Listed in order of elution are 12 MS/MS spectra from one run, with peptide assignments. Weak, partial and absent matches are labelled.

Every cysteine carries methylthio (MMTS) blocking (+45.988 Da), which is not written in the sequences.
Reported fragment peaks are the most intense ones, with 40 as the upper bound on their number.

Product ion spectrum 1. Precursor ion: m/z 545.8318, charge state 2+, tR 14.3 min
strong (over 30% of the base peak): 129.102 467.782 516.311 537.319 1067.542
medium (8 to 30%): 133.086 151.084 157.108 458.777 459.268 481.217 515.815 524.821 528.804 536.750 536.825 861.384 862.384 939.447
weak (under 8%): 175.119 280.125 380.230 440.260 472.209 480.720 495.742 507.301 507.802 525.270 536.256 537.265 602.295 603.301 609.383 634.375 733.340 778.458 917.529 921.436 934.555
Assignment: unassigned

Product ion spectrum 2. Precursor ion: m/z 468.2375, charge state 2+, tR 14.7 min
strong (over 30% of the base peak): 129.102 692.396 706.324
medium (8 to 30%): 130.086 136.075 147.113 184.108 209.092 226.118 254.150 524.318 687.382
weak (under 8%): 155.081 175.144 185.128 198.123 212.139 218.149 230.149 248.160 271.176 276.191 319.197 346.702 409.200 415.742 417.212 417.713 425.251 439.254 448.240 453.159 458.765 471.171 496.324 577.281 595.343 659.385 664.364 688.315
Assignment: TKEETAEK [95%]
Modifications: none
Calculated monoisotopic mass: 934.4607 Da
Error: -0.3 ppm
Intensity explained: 48%
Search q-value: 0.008
Residues the ladder does not order: T5-E7
What each peak is: 129.102 is y1-H2O, 706.324 is y6, 147.113 is y1, 130.086 is y1-NH3, 688.315 is y6-H2O, 230.149 is b2, 417.713 is y7++, 577.281 is y5, 409.200 is y7-NH3++, 448.240 is y4, 212.139 is b2-H2O

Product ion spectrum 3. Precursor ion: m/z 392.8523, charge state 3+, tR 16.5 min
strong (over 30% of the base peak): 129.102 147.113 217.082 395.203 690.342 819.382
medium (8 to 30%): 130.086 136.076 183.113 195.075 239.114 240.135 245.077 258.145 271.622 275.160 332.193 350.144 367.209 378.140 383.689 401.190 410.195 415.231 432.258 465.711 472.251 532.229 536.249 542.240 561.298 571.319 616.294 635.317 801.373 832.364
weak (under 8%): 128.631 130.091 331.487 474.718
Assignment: no reliable match
Seems to contain ions of: HTGVM[Oxidation]VGM[Oxidation]GQK (3+, m/z 392.85): 147.113 is y1, 239.114 is b2, 332.193 is y3, 395.203 is b4, 536.249 is y5, 542.240 is b5, 635.317 is y6

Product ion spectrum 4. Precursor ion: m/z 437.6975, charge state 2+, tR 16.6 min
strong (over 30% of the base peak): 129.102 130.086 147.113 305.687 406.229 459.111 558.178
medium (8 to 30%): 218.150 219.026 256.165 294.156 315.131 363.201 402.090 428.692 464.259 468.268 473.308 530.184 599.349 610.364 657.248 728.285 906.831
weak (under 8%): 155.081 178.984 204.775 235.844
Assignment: no confident match

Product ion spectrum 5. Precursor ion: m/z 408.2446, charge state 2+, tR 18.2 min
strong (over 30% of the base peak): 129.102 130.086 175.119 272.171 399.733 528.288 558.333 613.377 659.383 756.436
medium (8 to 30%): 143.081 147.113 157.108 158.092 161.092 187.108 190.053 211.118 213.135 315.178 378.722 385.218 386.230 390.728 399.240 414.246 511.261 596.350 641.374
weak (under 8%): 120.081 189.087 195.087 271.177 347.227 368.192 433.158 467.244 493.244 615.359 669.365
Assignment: RTGVNLR [95%]
Modifications: none
Calculated monoisotopic mass: 814.4773 Da
Error: -3.3 ppm
Intensity explained: 59%
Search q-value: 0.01
Residues the ladder does not order: none
What each peak is: 399.733 is p-NH3++, 175.119 is y1, 659.383 is y6, 528.288 is b5, 613.377 is a6, 558.333 is y5, 399.240 is p-H2O++, 158.092 is y1-NH3, 511.261 is b5-NH3, 641.374 is b6, 385.218 is y3-NH3, 157.108 is y1-H2O, 315.178 is b3, 414.246 is b4, 271.177 is y2-NH3

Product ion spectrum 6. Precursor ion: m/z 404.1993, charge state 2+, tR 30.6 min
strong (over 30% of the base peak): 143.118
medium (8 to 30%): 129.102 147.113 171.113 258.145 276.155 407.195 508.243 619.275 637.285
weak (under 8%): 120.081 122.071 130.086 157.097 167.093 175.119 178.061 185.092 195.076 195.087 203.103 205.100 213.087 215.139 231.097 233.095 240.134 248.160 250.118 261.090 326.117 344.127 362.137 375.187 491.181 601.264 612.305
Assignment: GIETMEK [95%]
Modifications: none
Calculated monoisotopic mass: 806.3844 Da
Error: -0.4 ppm
Intensity explained: 89%
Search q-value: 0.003
Residues the ladder does not order: G1-I2
What each peak is: 143.118 is a2, 637.285 is y5, 147.113 is y1, 619.275 is y5-H2O, 258.145 is y2-H2O, 129.102 is y1-H2O, 276.155 is y2, 171.113 is b2, 508.243 is y4, 407.195 is y3, 130.086 is y1-NH3, 344.127 is ETM-H2O internal, 213.087 is ET-H2O internal, 261.090 is ME internal, 231.097 is ET internal, 362.137 is ETM internal, 233.095 is TM internal, 205.100 is TM-CO internal, 203.103 is ET-CO internal, 491.181 is ETME internal

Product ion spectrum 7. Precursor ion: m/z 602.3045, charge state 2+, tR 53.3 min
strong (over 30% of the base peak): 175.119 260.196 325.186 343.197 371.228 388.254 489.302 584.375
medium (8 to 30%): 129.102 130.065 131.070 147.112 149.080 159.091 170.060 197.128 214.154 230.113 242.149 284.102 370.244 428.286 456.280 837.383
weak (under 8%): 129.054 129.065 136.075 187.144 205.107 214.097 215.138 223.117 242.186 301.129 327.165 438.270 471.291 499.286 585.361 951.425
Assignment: no reliable match

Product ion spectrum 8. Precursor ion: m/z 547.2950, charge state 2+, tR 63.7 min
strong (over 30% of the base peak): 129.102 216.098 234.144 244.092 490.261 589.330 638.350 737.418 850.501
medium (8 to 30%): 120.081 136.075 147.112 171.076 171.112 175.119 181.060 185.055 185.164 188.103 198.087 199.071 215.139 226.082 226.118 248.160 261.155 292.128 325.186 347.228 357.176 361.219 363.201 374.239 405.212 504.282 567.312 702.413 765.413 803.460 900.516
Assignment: NTIEYVLNK [85%]
Modifications: none
Calculated monoisotopic mass: 1092.5815 Da
Error: -5.6 ppm
Intensity explained: 25%
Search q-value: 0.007
Residues the ladder does not order: N1-T2, E4-V6
What each peak is: 216.098 is b2, 129.102 is y1-H2O, 136.075 is imm. Y, 199.071 is b2-NH3, 147.112 is y1, 765.413 is y6, 198.087 is b2-H2O, 261.155 is y2, 188.103 is a2, 374.239 is y3

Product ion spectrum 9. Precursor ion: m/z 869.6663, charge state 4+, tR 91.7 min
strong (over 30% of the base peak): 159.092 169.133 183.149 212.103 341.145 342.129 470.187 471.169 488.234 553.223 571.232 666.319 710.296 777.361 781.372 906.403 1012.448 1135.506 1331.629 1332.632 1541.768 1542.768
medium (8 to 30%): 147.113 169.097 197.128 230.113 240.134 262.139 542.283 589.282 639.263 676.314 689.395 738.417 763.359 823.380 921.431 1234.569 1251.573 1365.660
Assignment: ETTPLPEDEPAAIPNEETPLPVTQETSTPEDK [90%]
Modifications: none
Calculated monoisotopic mass: 3474.6413 Da
Error: -1.5 ppm
Intensity explained: 77%
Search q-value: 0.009
Residues the ladder does not order: E1-L5, P6-E9, P10-A12, I13-T18, P19-L20, T23-Q24, P29-E30
What each peak is: 488.234 is y4, 1135.506 is y10, 1332.632 is y12 M+1, 1331.629 is y12, 341.145 is PNE internal, 571.232 is PNEET internal, 470.187 is PNEE internal, 777.361 is y7, 906.403 is y8, 666.319 is y12++, 212.103 is PN internal, 1542.768 is y14 M+1, 342.129 is PED internal, 471.169 is PEDE internal, 169.133 is PV-CO internal, 1012.448 is b9, 1541.768 is y14, 676.314 is y6, 262.139 is y2, 589.282 is y5, 1251.573 is b12, 197.128 is PV internal, 230.113 is TQ internal, 1234.569 is y11, 169.097 is PA internal, 240.134 is PAA internal, 639.263 is PEDEPA internal, 147.113 is y1, 542.283 is b5

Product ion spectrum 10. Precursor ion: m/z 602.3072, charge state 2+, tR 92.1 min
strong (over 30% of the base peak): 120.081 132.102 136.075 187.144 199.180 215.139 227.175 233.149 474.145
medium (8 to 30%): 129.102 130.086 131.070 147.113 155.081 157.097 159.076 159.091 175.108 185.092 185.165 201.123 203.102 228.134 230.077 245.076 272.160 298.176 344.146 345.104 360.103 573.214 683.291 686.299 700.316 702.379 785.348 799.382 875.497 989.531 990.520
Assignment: unknown

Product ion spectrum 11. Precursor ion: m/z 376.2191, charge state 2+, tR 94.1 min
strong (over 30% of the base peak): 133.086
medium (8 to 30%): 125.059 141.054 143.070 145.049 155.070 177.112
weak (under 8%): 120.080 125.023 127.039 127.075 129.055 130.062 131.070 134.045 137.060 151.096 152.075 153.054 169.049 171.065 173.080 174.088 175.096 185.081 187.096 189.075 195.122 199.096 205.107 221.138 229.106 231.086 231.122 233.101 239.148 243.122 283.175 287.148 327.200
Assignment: none found

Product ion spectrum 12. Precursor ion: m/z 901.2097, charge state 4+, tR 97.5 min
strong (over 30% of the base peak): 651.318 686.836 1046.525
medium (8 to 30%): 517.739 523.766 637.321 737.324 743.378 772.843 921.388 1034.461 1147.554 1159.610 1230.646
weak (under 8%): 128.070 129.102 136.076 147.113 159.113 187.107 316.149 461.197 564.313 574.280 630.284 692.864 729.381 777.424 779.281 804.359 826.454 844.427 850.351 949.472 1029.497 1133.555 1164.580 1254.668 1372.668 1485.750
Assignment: ESASVQAEHLPESGLNSTIVQAVPERPISDALEK [60%]
What each peak is: 517.739 is b10-H2O++, 921.388 is b9-H2O, 1254.668 is y11, 826.454 is y15++, 129.102 is y1-H2O, 147.113 is y1

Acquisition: Species of origin: Marchantia polymorpha. The enzyme used for digestion was trypsin. Instrument = Orbitrap Exploris 480; fragmentation = HCD.